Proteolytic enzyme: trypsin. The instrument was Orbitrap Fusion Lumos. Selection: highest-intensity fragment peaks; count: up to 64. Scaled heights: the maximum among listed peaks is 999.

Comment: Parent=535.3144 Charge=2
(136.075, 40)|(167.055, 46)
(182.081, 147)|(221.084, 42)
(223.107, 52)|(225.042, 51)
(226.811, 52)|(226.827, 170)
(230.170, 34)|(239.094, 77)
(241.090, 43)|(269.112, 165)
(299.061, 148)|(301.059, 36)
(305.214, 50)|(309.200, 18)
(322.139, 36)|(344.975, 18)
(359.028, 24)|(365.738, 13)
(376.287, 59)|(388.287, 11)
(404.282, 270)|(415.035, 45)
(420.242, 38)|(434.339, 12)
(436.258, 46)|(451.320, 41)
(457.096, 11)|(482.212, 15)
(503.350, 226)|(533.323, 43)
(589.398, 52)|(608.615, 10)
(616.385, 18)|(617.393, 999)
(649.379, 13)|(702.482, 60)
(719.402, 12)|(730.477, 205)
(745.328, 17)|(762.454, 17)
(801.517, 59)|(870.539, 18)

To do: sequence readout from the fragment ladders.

Precursor m/z = 535.3144, charge = 2+, neutral mass = 1068.614 Da.

Start at 1.007 (a proton) and follow the b series from the N-terminus:
b1 404.282: +403.275 = V with the terminal +304.21
b2 503.350: +99.068 = V
b3 617.393: +114.043 = N
b4 730.477: +113.084 = L/I
b5 801.517: +71.040 = A
From the final b ion to the whole peptide (MH+ minus water): 250.09 = maybe C + F, or S + Y; order not shown

These steps get as far as [TMTpro]-VVNLA[gap 250.09], leaving the gaps open. L = Leu or Ile.

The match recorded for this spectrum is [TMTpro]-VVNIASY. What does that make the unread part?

SY accounts for the 250.09 gap (calc. 250.095).
Calculated mass 1068.614 Da; observed 1068.614 Da.

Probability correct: 99%
Interpreted peaks:
y1 182.081
y2 269.112
b1 404.282
b2 503.350
b3 617.393
b4 730.477
b5 801.517
y3-H2O 322.139
b6-H2O 870.539
a1 376.287
a3 589.398
a4 702.482
Imm-Y 136.075
whole tag 305.214